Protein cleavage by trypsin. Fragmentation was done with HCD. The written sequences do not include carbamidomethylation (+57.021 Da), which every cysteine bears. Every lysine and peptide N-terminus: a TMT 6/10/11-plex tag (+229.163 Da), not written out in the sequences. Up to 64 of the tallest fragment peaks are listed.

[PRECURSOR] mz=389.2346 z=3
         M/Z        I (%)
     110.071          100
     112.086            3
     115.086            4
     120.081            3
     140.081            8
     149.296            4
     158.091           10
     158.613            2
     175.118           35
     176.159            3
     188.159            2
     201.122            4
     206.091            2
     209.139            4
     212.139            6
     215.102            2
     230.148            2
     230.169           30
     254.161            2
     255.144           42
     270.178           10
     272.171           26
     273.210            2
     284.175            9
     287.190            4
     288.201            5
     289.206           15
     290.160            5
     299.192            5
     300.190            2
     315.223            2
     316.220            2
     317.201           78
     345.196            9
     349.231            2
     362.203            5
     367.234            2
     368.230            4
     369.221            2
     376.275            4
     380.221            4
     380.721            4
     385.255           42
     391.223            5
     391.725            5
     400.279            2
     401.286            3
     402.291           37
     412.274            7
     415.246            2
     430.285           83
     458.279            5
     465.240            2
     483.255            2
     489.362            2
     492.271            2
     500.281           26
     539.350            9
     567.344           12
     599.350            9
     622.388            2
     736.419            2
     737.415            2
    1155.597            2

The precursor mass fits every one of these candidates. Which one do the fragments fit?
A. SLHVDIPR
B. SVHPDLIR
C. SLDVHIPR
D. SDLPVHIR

A fits best. Ion matches (b and y): 10 for A, 4 for B, 7 for C and 3 for D.

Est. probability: 0.99
Peak assignments: 110.07 = immonium H, 430.29 = b2, 317.20 = b1, 255.14 = y2-NH3, 385.26 = y3, 402.29 = a2, 175.12 = y1, 230.17 = cleaved tag, 272.17 = y2, 500.28 = y4, 289.21 = a1, 567.34 = b3, 158.09 = y1-NH3, 599.35 = y5, 539.35 = a3, 284.18 = b3^2, 412.27 = b2-H2O, 391.22 = b5^2, 368.23 = y3-NH3, 112.09 = immonium R-NH3, 215.10 = internal VD, 483.26 = y4-NH3, 254.16 = y2-H2O